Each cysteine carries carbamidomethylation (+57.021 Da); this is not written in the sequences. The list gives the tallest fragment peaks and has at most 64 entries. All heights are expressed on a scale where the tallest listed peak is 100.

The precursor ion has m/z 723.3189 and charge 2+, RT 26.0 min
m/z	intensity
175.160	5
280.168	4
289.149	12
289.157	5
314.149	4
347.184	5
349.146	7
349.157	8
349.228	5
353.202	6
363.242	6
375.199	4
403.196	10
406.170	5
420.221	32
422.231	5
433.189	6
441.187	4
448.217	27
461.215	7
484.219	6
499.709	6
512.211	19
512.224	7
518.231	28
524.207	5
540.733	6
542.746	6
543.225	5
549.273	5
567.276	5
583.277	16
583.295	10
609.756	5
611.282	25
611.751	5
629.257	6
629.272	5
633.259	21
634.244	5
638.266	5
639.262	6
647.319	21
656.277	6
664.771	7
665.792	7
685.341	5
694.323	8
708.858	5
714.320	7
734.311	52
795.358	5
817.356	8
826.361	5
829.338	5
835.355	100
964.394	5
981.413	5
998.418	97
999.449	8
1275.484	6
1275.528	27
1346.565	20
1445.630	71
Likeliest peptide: VAGGYYTTDGFSAH 0.99
Mods: none | Precursor error: -1.8 ppm | Source protein: Vitamin B12 receptor (CCNA_01826, A0A0H3C7I0) | Residues: 206-219 | Organism: Caulobacter vibrioides | Specificity: one end was not made by the enzyme | Residues the ladder does not order: G4-Y5, S12-H14
Assigned peaks: y3 = 314.149; a5 = 420.221; b5 = 448.217; y4 = 461.215; y9^2+ = 499.709; y5 = 518.231; y11^2+ = 609.756; b6 = 611.282; y12-H2O^2+ = 629.257; y6 = 633.259; y12^2+ = 638.266; y13-H2O^2+ = 664.771; b7-H2O = 694.323; parent-H2O^2+ = 714.320; y7 = 734.311; b8-H2O = 795.358; y8-H2O = 817.356; y8 = 835.355; y9 = 998.418; y12 = 1275.528; y13 = 1346.565; parent = 1445.630

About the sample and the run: Taxonomy: Caulobacter vibrioides NA1000. Sample conditions: strain: NA1000; medium: PYE. The digesting enzyme was trypsin. For these measurements the instrument was timsTOF Pro.